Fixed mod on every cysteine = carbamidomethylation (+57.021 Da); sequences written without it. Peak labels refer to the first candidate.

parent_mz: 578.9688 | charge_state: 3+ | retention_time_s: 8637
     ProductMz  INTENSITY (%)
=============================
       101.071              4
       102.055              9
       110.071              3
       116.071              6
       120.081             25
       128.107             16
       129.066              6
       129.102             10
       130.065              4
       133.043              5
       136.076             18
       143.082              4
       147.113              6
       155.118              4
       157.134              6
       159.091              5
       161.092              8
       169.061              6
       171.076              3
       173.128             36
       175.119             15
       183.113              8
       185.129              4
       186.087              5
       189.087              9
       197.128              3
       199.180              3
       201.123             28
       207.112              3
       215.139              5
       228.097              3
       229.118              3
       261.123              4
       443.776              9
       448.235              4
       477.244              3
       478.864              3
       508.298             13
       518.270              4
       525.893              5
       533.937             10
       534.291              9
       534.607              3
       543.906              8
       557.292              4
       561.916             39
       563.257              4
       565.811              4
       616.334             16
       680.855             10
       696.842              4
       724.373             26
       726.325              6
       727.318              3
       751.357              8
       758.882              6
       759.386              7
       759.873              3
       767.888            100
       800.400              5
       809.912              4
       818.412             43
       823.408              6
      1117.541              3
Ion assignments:
Imm-E: 102.055
internal TS-CO: 161.092
internal TS-H2O: 171.076
a2: 173.128
y1: 175.119
b2-H2O: 183.113
internal TS: 189.087
b2: 201.123
y7^2: 443.776
y8^2: 508.298
y9-NH3^2: 557.292
y9^2: 565.811
y10^2: 616.334
y11^2: 680.855
y12^2: 724.373
y13-H2O^2: 758.882
y13-H2O^2 isotope: 759.386
y13^2: 767.888
y14^2: 818.412
Top candidate: VTSSETDEIRELLSR 0.99
Modified residues: none; Matched intensity: 54%; From protein: Sodium/hydrogen exchanger 2 (SLC9A2, Q9UBY0); Protein positions: 593-607; Protein's organism: Homo sapiens; Measured neutral mass: 1733.885 Da

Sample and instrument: Organism of origin: Homo sapiens. Conditions of this sample: material: colorectal tissue, microdissected cells (FFPE); clinical group: adenoma. The proteins had been digested by trypsin. Peptide fragmentation: HCD.